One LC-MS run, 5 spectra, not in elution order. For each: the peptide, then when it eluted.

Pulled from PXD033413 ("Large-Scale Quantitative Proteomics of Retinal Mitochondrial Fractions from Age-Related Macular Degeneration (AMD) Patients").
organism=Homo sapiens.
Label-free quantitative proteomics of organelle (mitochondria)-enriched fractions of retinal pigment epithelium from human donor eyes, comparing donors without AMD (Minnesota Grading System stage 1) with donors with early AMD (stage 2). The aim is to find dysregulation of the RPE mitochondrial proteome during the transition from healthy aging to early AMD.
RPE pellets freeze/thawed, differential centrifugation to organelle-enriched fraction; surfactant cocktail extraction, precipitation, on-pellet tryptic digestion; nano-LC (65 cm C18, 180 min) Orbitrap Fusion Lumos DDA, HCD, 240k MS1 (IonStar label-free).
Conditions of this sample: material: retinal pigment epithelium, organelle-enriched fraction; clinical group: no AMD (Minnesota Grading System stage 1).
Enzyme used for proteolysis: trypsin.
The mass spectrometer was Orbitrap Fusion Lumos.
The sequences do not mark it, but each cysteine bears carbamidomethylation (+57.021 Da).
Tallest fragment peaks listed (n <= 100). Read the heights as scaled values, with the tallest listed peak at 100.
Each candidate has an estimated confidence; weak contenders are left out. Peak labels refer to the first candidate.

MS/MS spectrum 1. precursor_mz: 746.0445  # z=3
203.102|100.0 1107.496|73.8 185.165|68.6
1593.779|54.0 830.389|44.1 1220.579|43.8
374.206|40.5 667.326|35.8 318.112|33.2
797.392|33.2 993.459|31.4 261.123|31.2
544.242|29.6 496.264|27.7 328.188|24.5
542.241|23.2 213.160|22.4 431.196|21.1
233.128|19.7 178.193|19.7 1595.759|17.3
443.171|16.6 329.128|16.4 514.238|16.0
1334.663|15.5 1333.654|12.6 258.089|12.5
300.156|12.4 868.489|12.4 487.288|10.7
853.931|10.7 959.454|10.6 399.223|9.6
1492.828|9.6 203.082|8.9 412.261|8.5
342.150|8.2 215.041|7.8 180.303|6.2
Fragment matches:
496.264	y4
667.326	y6 +GN
830.389	y7 +Y
993.459	y8 +Y
1107.496	y9 +N
1220.579	y10 +I
1333.654	y11 +L
1593.779	y13 +PY
797.392	y13++
853.931	y14++ +L
213.160	b2 +VL
328.188	b3 +D
399.223	b4 +A
185.165	a2
203.082	AM internal
233.128	PY-CO internal
261.123	PY internal
300.156	LDA internal
318.112	DAM internal
374.206	LPY internal
431.196	LDAM internal
487.288	LPYL internal
1334.663	y11 iso1
Assignment: VLDAMLPYLINYYGNPHSR
Conf.: near certain
Recorded at 133.4 min

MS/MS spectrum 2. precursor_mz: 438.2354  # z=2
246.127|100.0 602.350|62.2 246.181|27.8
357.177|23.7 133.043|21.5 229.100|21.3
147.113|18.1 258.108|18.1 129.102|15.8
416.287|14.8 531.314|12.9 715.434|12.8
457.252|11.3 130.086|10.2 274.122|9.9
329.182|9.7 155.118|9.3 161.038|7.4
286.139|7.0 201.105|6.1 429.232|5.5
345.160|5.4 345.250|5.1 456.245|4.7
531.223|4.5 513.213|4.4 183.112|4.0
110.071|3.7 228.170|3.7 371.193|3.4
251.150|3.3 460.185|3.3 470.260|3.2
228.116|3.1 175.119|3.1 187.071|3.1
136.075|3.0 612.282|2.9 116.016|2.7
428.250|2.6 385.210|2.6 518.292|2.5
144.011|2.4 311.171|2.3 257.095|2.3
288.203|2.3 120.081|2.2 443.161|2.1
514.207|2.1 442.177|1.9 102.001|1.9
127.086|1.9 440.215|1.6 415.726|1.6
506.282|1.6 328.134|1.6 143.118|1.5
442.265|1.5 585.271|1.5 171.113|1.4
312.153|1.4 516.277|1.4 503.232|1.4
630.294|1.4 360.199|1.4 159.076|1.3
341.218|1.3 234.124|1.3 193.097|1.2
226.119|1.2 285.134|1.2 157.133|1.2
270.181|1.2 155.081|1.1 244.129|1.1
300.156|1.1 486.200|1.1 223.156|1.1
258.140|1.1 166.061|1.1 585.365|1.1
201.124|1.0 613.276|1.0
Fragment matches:
147.113	y1 +K
246.181	y2 +V
345.250	y3 +V
416.287	y4 +A
531.314	y5 +D
602.350	y6 +A
715.434	y7 +L
274.122	b2 +CL
345.160	b3 +A
460.185	b4 +D
531.223	b5 +A
630.294	b6 +V
129.102	y1-H2O
130.086	y1-NH3
228.170	y2-H2O
442.177	b4-H2O
513.213	b5-H2O
612.282	b6-H2O
133.043	a1
246.127	a2
503.232	a5
429.232	p-H2O++
143.118	AV-CO internal
159.076	AD-CO internal
171.113	AV internal
187.071	AD internal
258.108	ADA internal
270.181	AVV internal
286.139	DAV internal
300.156	LAD internal
357.177	ADAV internal
371.193	LADA internal
385.210	DAVV internal
Assignment: CLADAVVK
Conf.: near certain
Recorded at 36.5 min

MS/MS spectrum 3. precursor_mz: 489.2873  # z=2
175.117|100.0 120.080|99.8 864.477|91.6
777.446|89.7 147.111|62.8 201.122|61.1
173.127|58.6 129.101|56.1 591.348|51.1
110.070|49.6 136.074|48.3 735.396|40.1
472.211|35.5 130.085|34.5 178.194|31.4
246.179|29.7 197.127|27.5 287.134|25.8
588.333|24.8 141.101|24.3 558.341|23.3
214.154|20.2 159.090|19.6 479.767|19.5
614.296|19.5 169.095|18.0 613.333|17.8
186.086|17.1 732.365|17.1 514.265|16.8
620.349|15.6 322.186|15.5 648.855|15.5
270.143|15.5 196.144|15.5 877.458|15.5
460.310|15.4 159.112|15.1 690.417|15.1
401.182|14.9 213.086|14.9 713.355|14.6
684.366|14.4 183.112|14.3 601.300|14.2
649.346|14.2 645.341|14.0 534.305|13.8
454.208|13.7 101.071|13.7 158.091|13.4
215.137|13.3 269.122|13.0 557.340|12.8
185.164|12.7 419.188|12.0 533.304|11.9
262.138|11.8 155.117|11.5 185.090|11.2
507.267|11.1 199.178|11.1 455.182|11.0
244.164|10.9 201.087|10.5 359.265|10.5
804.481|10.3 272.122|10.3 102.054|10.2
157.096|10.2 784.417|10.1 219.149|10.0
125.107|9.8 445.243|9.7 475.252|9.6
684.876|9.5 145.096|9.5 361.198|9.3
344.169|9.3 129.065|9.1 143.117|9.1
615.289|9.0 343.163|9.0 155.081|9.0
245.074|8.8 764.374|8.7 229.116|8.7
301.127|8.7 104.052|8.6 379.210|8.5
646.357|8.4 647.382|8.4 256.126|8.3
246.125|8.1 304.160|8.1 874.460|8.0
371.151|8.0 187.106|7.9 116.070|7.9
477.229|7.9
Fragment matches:
147.111	y1 +K
246.179	y2 +V
359.265	y3 +I
460.310	y4 +T
591.348	y5 +M
690.417	y6 +V
777.446	y7 +S
864.477	y8 +S
201.122	b2 +LS
129.101	y1-H2O
130.085	y1-NH3
183.112	b2-H2O
270.143	b3-H2O
601.300	b6-H2O
173.127	a2
445.243	VMTI internal
104.052	immonium M
Assignment: LSSVMTIVK
Conf.: near certain
Recorded at 61.6 min

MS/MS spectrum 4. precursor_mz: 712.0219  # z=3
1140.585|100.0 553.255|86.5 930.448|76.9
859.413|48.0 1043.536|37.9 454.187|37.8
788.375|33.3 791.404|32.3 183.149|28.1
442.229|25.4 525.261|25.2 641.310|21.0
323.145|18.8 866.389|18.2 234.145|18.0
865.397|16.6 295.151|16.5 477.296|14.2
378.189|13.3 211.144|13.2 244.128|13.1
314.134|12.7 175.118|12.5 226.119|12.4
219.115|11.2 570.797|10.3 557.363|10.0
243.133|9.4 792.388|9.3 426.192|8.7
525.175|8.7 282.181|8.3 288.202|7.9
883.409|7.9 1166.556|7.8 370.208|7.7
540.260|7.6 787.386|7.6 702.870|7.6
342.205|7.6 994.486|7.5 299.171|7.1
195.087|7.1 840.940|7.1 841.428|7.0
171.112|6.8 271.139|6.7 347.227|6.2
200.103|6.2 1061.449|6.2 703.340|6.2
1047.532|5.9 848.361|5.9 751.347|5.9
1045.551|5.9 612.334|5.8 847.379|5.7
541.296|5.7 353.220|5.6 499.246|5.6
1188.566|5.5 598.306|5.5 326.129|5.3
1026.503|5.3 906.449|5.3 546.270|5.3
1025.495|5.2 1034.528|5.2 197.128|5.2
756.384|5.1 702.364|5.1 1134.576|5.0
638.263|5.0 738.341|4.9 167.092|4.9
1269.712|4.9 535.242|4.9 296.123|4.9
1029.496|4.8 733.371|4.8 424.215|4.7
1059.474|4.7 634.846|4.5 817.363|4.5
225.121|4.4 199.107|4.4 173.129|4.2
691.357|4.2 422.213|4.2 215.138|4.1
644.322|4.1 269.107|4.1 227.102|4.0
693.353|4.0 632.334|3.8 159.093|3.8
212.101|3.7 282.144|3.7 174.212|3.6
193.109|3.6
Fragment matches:
175.118	y1 +R
540.260	y4 +MFS
641.310	y5 +T
788.375	y6 +F
859.413	y7 +A
930.448	y8 +A
1043.536	y9 +L
1140.585	y10 +P
570.797	y10++
634.846	y11++ +K
791.404	y14++ +PTD
840.940	y15++ +V
906.449	y16++ +M
323.145	b4
454.187	b5 +M
553.255	b6 +V
751.347	b8 +PT
866.389	b9 +D
994.486	b10 +K
546.270	b11++ +P
1026.503	y9-NH3
535.242	b6-H2O
848.361	b9-H2O
295.151	a4
426.192	a5
525.261	a6
167.092	GH-CO internal
171.112	PT-CO internal
183.149	PL-CO internal
195.087	GH internal
197.128	VP internal
199.107	PT internal
211.144	PL internal
219.115	AF internal
244.128	DK internal
269.107	HM internal
282.181	PLA internal
296.123	PTD-H2O internal
314.134	PTD internal
326.129	GHM internal
353.220	PLAA internal
442.229	PTDK internal
Assignment: GAGHMVPTDKPLAAFTMFSR
Conf.: near certain
Recorded at 91.3 min

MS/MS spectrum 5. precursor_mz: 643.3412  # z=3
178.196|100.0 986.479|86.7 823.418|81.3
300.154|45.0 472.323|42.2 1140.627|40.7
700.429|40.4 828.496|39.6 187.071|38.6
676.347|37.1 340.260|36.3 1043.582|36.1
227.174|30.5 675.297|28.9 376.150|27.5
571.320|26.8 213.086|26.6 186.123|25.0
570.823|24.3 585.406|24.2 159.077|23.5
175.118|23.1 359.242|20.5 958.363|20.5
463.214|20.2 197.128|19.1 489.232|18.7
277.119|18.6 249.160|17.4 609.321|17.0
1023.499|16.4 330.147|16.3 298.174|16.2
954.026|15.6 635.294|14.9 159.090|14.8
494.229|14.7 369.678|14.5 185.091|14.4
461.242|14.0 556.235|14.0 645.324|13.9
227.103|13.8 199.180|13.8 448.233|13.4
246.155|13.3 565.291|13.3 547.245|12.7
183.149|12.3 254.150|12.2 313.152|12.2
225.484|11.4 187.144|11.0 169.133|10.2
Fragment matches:
175.118	y1 +R
246.155	y2 +A
359.242	y3 +L
472.323	y4 +L
585.406	y5 +I
700.429	y6 +D
828.496	y7 +Q
1043.582	y9 +SQ
1140.627	y10 +P
570.823	y10++
300.154	b3 +LGE
675.297	b6 +PDY
494.229	b5-H2O
298.174	IPS internal
313.152	PSQ internal
340.260	ILL internal
376.150	PDY internal
461.242	YIPS internal
489.232	PDYI internal
556.235	PSQQD internal
571.320	y10++ iso1
Assignment: LGEPDYIPSQQDILLAR
Conf.: near certain
Recorded at 104.9 min